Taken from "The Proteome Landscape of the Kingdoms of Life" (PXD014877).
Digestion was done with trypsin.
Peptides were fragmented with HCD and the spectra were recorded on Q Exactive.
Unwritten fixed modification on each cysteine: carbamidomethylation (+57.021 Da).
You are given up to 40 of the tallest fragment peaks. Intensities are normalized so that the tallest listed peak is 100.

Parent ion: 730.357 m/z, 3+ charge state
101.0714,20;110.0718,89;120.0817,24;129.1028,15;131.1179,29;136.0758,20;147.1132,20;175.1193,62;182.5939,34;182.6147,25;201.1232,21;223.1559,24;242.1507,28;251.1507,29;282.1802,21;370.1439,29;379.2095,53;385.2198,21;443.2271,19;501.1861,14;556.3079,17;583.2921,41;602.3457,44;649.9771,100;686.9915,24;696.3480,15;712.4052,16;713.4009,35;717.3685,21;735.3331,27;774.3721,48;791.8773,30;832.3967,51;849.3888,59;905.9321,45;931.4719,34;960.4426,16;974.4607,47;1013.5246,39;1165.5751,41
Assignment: LQHLDLSGCPHVDDWALGR [high, 99%]
Modifications: only the fixed ones
Molecular formula: C95H145N29O29S
Monoisotopic mass: 2188.0484 Da
Matched intensity: 64%
Bond coverage: 11 of 18
Protein match: Distal membrane-arm assembly complex protein 2 (DMAC2, A0A8V0XZC5)
Protein positions: 142-160
Species: Gallus gallus
Peak labels: 175.1193 (y1) | 602.3457 (y5) | 717.3685 (y6) | 832.3967 (y7) | 931.4719 (y8) | 1165.5751 (y10) | 583.2921 (y10++) | 735.3331 (y13++) | 791.8773 (y14++) | 849.3888 (y15++) | 905.9321 (y16++) | 974.4607 (y17++) | 649.9771 (y17+++) | 242.1507 (b2) | 379.2095 (b3) | 201.1232 (internal LS) | 223.1559 (internal HL-CO) | 251.1507 (internal HL) | 101.0714 (imm Q) | 110.0718 (imm H)